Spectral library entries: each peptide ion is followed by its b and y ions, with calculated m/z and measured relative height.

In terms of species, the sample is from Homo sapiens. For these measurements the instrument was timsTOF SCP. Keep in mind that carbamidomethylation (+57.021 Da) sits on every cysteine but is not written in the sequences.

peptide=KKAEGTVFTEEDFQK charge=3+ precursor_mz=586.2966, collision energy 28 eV
896.400 100% <y7>
795.352 92% <y6>
522.238 87% <y8(2+)>
666.309 81% <y5>
357.711 75% <b7(2+)>
714.414 73% <b7>
861.483 63% <b8>
622.296 59% <y10(2+)>
481.769 54% <b9(2+)>
275.171 52% <y2>
668.325 51% <b12(2+)>
546.290 50% <b10(2+)>
308.177 45% <b6(2+)>
610.812 45% <b11(2+)>
448.703 44% <y7(2+)>
962.531 42% <b9>
537.267 39% <y4>
422.240 38% <y3>
431.245 38% <b8(2+)>
741.859 37% <b13(2+)>
615.346 37% <b6>
805.888 37% <b14(2+)>
571.772 27% <y9(2+)>
514.298 25% <b5>
750.846 20% <y13(2+)>
1043.468 12% <y8>
457.277 11% <b4>

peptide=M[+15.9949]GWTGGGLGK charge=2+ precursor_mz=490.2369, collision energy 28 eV
589.330 100% <y7>
204.134 76% <y2>
391.143 67% <b3>
832.431 61% <y9>
488.283 44% <y6>
431.261 36% <y5>
775.410 36% <y8>
663.256 30% <b7>
374.240 28% <y4>

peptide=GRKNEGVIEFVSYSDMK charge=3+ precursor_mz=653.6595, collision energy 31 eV
427.746 100% <b8(2+)>
783.899 71% <b14(2+)>
740.383 64% <b13(2+)>
371.204 62% <b7(2+)>
642.332 61% <b6>
615.336 58% <b11(2+)>
841.413 56% <b15(2+)>
365.657 49% <y6(2+)>
854.484 48% <b8>
565.801 47% <b10(2+)>
393.180 43% <y3>
873.424 42% <y15(2+)>
741.400 41% <b7>
342.225 39% <b3>
659.323 37% <y11(2+)>
609.789 36% <y10(2+)>
976.444 35% <y8>
1218.571 33% <y10>
829.376 32% <y7>
730.308 30% <y6>
480.212 27% <y4>
585.310 25% <b5>
492.267 24% <b9(2+)>
643.276 23% <y5>
278.153 23% <y2>
983.527 21% <b9>
1105.487 18% <y9>